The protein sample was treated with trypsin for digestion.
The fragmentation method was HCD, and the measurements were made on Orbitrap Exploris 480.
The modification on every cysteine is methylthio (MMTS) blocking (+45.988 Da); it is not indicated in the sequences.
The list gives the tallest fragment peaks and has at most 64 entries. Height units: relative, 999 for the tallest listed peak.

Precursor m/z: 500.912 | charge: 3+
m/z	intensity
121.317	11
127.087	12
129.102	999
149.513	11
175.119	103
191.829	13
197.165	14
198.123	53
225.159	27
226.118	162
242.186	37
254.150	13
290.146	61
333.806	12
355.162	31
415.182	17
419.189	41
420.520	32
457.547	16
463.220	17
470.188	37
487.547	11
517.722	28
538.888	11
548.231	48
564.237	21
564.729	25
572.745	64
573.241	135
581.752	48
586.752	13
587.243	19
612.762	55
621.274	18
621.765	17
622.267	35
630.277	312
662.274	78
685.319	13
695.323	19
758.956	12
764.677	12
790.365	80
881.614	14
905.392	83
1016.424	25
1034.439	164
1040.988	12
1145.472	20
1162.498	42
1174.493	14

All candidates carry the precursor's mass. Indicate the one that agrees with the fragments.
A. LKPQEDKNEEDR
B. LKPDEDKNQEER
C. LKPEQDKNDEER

A, peptide LKPQEDKNEEDR. Totals of matched b and y ions: 13 for A, 5 for B and 9 for C.

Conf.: high, 99%
Peaks accounted for:
y10^2: 630.277
y8: 1034.439
int(PQ): 226.118
y9-17^2: 573.241
y1: 175.119
y7: 905.392
y6: 790.365
y5: 662.274
y9-18^2: 572.745
y2: 290.146
int(PQ-28): 198.123
y4: 548.231
y9^2: 581.752
y9: 1162.498
y3: 419.189
b2: 242.186
int(PQED): 470.188
y10^3: 420.520
int(PQE): 355.162
y8^2: 517.722
b2-17: 225.159
y8-18: 1016.424
y9-17: 1145.472
y10-18^2: 621.274
y10-17^2: 621.765
y11^3: 463.220
y11-18^2: 685.319